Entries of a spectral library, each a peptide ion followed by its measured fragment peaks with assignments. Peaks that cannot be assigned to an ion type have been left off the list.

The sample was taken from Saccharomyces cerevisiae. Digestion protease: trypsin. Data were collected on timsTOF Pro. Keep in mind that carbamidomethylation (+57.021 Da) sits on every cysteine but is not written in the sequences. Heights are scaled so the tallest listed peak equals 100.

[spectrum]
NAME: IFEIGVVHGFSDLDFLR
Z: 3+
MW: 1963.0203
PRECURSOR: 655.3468
#, mass, Relative intensity, label
1, 233.167, 8, a2
2, 261.160, 4, b2
3, 362.208, 3, a3
4, 390.199, 12, b3
5, 399.226, 7, internal-EIGV
6, 476.766, 6, b9(2+)
7, 550.292, 4, y4
8, 568.632, 6, y15(3+)
9, 603.801, 3, y10(2+)
10, 653.329, 14, y11(2+)
11, 663.377, 7, y5
12, 843.933, 13, y15-NH3(2+)
13, 865.448, 4, y7
14, 1069.523, 4, y9
15, 1305.651, 32, y11
16, 1461.749, 52, y13
17, 1574.830, 71, y14
18, 1703.872, 100, y15
19, 1850.941, 59, y16
Match probability: 99%

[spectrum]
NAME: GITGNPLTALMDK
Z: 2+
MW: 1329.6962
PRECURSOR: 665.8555
#, mass, Relative intensity, label
1, 262.140, 4, y2
2, 273.118, 12, internal-TGN
3, 329.178, 4, b4
4, 393.181, 3, y3
5, 425.214, 4, b5-H2O
6, 426.200, 12, b5-NH3
7, 443.223, 18, b5
8, 444.746, 4, y8(2+)
9, 501.766, 12, y9(2+)
10, 506.263, 19, y4
11, 572.285, 5, y11-NH3(2+)
12, 577.300, 18, y5
13, 637.341, 10, y12(2+)
14, 678.344, 61, y6
15, 791.429, 11, y7
16, 888.483, 100, y8
17, 1059.535, 10, y10
18, 1160.593, 51, y11
19, 1330.707, 26, precursor
Match probability: 99%

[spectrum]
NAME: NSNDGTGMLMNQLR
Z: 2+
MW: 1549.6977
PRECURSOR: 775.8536
#, mass, Relative intensity, label
1, 271.171, 2, y2-NH3
2, 288.203, 8, y2
3, 416.257, 5, y3
4, 431.149, 13, b4
5, 488.174, 3, b5
6, 513.271, 5, y4-NH3
7, 530.302, 40, y4
8, 561.227, 2, a6
9, 571.205, 6, b6-H2O
10, 572.191, 4, b6-NH3
11, 589.223, 7, b6
12, 609.795, 2, y11-NH3(2+)
13, 618.302, 2, y11(2+)
14, 646.234, 4, b7
15, 661.340, 32, y5
16, 666.313, 3, y12-H2O(2+)
17, 675.321, 8, y12(2+)
18, 675.817, 9, y12(2+)+i
19, 759.265, 8, b8-H2O
20, 766.847, 18, precursor-H2O(2+)
21, 905.467, 4, y7
22, 962.486, 21, y8
23, 1418.646, 6, y13-H2O
24, 1550.697, 100, precursor
Match probability: 99%

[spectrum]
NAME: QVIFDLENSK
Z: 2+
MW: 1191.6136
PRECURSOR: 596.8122
#, mass, Relative intensity, label
1, 341.217, 15, b3
2, 459.217, 16, y4-H2O
3, 477.233, 7, y4
4, 489.266, 22, internal-IFDL
5, 585.305, 12, b5-H2O
6, 586.286, 5, b5-NH3
7, 590.312, 32, y5
8, 705.337, 78, y6
9, 852.407, 76, y7
10, 965.495, 100, y8
11, 1064.551, 16, y9
Match probability: 99%

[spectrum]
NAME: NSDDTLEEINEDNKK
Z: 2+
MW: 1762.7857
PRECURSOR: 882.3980
#, mass, Relative intensity, label
1, 432.134, 2, b4
2, 515.173, 1, b5-H2O
3, 533.181, 3, b5
4, 628.254, 4, b6-H2O
5, 633.320, 2, y5
6, 646.266, 1, b6
7, 747.359, 3, y6
8, 860.440, 2, y7
9, 904.346, 2, b8
10, 989.486, 4, y8
11, 1118.537, 2, y9
12, 1447.673, 3, y12
13, 1562.712, 2, y13
14, 1763.791, 100, precursor
Match probability: 99%